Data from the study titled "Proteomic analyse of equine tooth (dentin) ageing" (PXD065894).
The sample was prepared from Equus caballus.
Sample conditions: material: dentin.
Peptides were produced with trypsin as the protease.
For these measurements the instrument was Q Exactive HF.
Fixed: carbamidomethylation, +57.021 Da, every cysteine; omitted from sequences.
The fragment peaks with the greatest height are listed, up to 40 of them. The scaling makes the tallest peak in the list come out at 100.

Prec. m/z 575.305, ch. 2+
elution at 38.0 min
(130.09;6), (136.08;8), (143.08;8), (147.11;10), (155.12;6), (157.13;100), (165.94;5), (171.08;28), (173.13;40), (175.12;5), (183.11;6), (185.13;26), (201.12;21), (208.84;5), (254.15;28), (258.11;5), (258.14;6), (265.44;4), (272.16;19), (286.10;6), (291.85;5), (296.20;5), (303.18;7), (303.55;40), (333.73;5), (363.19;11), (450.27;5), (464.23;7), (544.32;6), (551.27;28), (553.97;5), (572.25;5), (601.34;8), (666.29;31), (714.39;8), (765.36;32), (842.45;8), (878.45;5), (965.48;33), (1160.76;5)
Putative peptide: ALSLVDSTSEK
Conf.: 0.99
Alternative assignments: -
Mods: none; Explained intensity: 68%; Backbone bonds with an ion: 8 of 10; From protein: Vitamin K-dependent protein S (PROS1, A0A3Q2HAN3); Organism: Equus caballus
Fragment ions: 147.11 (y1+), 363.19 (y3+), 464.23 (y4+), 551.27 (y5+), 666.29 (y6+), 765.36 (y7+), 878.45 (y8+), 965.48 (y9+), 185.13 (b2+), 272.16 (b3+), 130.09 (y1-NH3+), 258.14 (y2-H2O+), 254.15 (b3-H2O+), 157.13 (a2+), 173.13 (internal-LS-CO), 183.11 (internal-LS-H2O), 201.12 (internal-LS)